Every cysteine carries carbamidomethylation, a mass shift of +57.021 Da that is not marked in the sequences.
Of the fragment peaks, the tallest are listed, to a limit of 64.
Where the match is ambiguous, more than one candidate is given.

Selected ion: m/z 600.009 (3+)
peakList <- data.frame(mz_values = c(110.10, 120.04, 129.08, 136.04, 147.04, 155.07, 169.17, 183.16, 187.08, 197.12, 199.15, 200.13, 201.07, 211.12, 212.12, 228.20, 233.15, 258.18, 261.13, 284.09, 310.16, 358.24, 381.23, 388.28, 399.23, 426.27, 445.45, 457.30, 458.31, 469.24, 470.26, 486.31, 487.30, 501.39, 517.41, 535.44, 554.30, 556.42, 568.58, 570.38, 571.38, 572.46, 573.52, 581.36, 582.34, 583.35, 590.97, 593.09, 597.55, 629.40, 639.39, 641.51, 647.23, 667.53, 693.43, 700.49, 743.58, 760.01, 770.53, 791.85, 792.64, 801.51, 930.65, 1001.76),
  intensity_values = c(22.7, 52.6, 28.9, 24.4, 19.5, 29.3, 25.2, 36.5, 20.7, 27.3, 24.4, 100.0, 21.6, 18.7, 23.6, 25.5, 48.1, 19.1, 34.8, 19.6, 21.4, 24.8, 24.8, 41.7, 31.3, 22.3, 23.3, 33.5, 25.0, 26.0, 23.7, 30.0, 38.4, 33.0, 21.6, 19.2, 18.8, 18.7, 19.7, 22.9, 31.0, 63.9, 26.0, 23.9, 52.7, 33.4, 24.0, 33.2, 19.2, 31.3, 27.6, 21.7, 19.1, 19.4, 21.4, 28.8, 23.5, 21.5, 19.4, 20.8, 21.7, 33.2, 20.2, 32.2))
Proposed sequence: NLPYPVLAETQAILQK
Posterior probability: 99%
Modifications: none; Formula: C83H136N20O24; Calculated mass: 1797.0036 Da; Matched intensity: 25%; Source protein: Uncharacterized protein (TGME49_282070, S8GP80); Position in protein: 1069-1084; Measured neutral mass: 1797.005 Da
Annotated peaks: 136.04 immonium Y | 147.04 y1 | 200.13 a2 | 211.12 b2-NH3 | 228.20 b2 | 258.18 y2-NH3 | 388.28 y3 | 501.39 y4 | 572.46 y5 | 573.52 y5+i | 700.49 y6 | 801.51 y7 | 930.65 y8

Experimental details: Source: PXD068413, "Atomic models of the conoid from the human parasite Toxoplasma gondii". The sample derives from Toxoplasma gondii. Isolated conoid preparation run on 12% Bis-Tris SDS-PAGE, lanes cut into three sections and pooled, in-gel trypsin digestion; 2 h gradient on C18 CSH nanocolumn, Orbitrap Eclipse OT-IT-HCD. Enzyme used for proteolysis: trypsin. Which instrument? Orbitrap Eclipse. Low-resolution MS/MS; allow 0.5 m/z on fragment masses.